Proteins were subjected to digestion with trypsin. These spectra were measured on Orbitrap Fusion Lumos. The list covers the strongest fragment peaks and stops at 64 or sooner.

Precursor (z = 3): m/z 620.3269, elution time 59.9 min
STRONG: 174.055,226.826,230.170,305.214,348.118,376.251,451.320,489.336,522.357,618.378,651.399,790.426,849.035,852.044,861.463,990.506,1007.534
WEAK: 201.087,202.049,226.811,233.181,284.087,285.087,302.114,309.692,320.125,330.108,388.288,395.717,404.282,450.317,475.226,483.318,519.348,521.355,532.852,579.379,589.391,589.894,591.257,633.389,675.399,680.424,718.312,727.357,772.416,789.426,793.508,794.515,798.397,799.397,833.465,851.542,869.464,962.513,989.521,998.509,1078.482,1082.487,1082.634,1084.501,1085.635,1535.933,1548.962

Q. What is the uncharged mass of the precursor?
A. In daltons, 1857.959, from (m/z − 1.00728) × 3.

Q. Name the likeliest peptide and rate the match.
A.
1) (tmtpro)-ALEGDAEW(diox)EAK(tmtpro) (prob. 0.90)

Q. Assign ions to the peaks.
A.
m/z 201.087: internal AE
m/z 305.214: cleaved tag
m/z 320.125: internal EW(diox)-CO
m/z 330.108: internal EW(diox)-H2O
m/z 348.118: internal EW(diox)
m/z 376.251: b_1
m/z 451.320: y_1
m/z 489.336: b_2
m/z 522.357: y_2
m/z 618.378: b_3
m/z 633.389: y_3-H2O
m/z 651.399: y_3
m/z 675.399: b_4
m/z 772.416: b_5-H2O
m/z 790.426: b_5
m/z 833.465: a_6
m/z 861.463: b_6
m/z 869.464: y_4
m/z 962.513: a_7
m/z 990.506: b_7
m/z 998.509: y_5

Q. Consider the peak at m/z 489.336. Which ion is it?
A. At m/z 489.336 the ion is b_2, which denotes the first 2 residues (AL), charge 1+.